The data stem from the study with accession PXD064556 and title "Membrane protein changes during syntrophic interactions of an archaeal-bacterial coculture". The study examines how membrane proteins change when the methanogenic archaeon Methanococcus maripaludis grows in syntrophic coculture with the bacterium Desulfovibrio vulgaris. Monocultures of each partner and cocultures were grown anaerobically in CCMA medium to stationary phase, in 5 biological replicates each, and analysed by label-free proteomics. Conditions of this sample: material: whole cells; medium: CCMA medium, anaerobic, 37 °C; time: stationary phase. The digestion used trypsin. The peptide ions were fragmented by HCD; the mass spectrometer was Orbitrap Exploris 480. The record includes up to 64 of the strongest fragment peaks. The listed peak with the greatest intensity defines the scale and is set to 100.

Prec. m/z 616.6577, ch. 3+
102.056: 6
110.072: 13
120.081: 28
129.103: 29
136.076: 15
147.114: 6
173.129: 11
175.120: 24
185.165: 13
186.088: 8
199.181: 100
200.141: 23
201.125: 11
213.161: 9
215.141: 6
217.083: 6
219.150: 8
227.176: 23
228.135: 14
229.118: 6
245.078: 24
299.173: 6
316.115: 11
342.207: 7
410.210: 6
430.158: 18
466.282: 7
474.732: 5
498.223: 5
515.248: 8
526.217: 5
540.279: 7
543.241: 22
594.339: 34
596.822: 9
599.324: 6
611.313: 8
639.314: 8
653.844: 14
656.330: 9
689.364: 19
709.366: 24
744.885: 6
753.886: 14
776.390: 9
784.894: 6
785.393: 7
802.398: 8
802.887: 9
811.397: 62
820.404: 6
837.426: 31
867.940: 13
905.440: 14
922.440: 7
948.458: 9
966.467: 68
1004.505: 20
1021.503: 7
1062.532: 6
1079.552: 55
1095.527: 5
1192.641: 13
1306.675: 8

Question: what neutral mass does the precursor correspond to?
1846.951 Da, found by subtracting 1.00728 from the m/z and multiplying the difference by 3.

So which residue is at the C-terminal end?
Arginine (R)

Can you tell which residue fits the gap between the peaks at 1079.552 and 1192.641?
Between the peaks lies a gap of 113.089, matching leucine or isoleucine (L/I), for which the residue mass is 113.084.

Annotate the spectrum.
175.120  y1 +R
466.282  y3 +YK
594.339  y5 +GA
709.366  y6 +D
837.426  y7 +Q
966.467  y8 +E
1079.552  y9 +L
540.279  y9++
1192.641  y10 +L
596.822  y10++
1306.675  y11 +N
653.844  y11++
689.364  y12++ +A
753.886  y13++ +E
811.397  y14++ +D
867.940  y15++ +I
227.176  b2 +LI
342.207  b3 +D
656.330  b6 +EAN
820.404  y7-NH3
410.210  y7-H2O++
948.458  y8-H2O
474.732  y8-H2O++
1062.532  y9-NH3
744.885  y13-H2O++
802.398  y14-H2O++
802.887  y14-NH3++
199.181  a2
186.088  int AN
200.141  int NL-CO
201.125  int ID-CO
217.083  int DE-CO
228.135  int NL
229.118  int ID
245.078  int DE
299.173  int ANL
316.115  int DEA
430.158  int DEAN
102.056  Imm-E
136.076  Imm-Y

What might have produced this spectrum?
LIDEANLLEQDGAYKR
Confidence in the match: 0.99
Runners-up: none found

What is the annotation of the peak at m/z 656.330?
m/z 656.330 is identified as b6, representing the first 6 residues (LIDEAN), charge 1+.